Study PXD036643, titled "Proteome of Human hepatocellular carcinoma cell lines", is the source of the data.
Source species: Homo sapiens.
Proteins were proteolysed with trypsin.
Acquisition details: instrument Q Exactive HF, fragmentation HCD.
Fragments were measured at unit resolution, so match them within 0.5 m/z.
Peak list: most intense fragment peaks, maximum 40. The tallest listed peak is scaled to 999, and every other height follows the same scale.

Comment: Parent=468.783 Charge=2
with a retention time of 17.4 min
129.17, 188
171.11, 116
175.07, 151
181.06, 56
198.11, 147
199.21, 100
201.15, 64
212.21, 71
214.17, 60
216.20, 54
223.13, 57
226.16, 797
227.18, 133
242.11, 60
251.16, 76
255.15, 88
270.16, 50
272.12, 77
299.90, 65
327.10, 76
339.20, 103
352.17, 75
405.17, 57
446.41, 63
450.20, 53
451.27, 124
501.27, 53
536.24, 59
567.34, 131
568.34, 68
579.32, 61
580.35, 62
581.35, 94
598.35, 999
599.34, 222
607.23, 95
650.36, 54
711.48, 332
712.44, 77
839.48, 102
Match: PQIPTKPR, 0.99
Modified residues: none | Elemental formula: C42H73N13O11 | Calculated monoisotopic mass: 935.5553 Da | Intensity explained: 64% | Bond coverage: 6 of 7 | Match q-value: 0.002 | Protein's organism: Homo sapiens | Observed mass: 935.551 Da
Matched peaks:
175.07	y1+
272.12	y2+
501.27	y4+
251.16	y4++
598.35	y5+
299.90	y5++
711.48	y6+
839.48	y7+
226.16	b2+
339.20	b3+
255.15	y2-NH3+
580.35	y5-H2O+
581.35	y5-NH3+
198.11	a2+
599.34	y5+ M+1
712.44	y6+ M+1